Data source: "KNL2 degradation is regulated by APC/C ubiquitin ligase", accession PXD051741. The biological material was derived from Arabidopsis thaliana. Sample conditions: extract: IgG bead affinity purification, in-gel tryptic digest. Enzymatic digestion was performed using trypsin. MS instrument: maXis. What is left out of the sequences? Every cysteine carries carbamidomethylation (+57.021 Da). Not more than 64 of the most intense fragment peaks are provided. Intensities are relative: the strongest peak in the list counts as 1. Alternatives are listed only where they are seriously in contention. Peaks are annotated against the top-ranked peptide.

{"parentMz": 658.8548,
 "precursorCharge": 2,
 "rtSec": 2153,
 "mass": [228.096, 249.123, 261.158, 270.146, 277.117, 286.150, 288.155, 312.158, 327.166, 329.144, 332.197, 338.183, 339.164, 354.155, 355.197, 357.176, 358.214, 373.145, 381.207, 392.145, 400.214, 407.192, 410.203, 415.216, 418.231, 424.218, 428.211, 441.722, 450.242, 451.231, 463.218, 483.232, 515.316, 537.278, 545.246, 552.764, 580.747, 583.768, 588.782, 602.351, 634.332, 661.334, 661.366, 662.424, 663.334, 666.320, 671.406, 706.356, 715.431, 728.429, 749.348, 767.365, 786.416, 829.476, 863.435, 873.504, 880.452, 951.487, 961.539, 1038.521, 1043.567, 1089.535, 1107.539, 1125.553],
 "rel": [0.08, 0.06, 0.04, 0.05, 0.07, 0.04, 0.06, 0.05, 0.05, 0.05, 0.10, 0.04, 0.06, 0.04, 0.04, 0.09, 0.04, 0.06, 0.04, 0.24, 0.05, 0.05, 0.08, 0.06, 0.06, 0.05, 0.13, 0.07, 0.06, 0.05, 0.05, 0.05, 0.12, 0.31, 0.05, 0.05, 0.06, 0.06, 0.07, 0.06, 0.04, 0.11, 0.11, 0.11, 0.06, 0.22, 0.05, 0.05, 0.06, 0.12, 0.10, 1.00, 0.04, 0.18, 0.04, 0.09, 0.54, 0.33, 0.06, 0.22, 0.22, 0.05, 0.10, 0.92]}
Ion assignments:
y5	515.316
y6 +S	602.351
y7 +I	715.431
y7(2+)	358.214
y9 +GT	873.504
b3 +QDL	357.176
b3-18	339.164
Suggested sequence: QDLSGTISPSLAK (fairly high, 90%)
Modifications: none | Molecular formula: C56H97N15O21 | Precursor mass error: -2.5 ppm | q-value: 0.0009 | Measured neutral mass: 1315.695 Da